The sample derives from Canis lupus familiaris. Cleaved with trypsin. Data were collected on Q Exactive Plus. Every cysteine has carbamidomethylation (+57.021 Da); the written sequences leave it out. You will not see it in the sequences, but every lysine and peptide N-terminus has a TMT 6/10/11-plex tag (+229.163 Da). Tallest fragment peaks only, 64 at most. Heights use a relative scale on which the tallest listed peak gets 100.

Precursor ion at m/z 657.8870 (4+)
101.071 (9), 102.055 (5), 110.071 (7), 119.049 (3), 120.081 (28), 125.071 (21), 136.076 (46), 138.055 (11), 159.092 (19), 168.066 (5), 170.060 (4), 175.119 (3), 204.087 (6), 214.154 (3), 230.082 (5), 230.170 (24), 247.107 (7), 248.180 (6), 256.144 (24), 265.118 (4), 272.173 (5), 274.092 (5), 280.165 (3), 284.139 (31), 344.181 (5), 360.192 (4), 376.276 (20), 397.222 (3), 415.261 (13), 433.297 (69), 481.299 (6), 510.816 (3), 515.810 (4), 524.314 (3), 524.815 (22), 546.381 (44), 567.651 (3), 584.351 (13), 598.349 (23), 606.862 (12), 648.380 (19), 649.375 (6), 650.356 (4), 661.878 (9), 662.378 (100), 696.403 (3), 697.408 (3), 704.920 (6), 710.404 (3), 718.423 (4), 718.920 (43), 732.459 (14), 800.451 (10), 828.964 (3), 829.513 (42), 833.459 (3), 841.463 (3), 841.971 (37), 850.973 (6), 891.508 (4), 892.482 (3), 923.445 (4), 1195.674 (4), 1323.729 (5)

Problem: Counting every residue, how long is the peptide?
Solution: Its length is 16 residues.

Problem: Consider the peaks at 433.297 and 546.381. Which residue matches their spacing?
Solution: The gap amounts to 113.084; the matching residue is leucine or isoleucine (L/I) at residue mass 113.084.

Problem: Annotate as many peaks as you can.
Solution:
376.28 y1
433.30 y2
546.38 y3
732.46 y4
829.51 y5
415.26 y5 2+
481.30 b4 2+
524.82 b5 2+
598.35 b6 2+
662.38 b7 2+
718.92 b8 2+
800.45 b9 2+
850.97 b10 2+
515.81 b5-H2O 2+
710.40 b8-NH3 2+
841.97 b10-H2O 2+
891.51 b11-H2O 2+
247.11 internal-YT-H2O
256.14 internal-PW-CO
265.12 internal-YT
284.14 internal-PW
397.22 internal-PWL
101.07 Q immonium
120.08 F immonium
136.08 Y immonium
159.09 W immonium
230.17 cleaved tag

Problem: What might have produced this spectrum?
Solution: KTLCSFQIYTVPWLGK
Reliability: 99%

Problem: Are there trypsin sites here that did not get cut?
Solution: 1, C-terminal to K1.

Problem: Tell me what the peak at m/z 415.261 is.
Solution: You are looking at y5 2+ at m/z 415.261, which corresponds to the last 5 residues (PWLGK), charge 2+.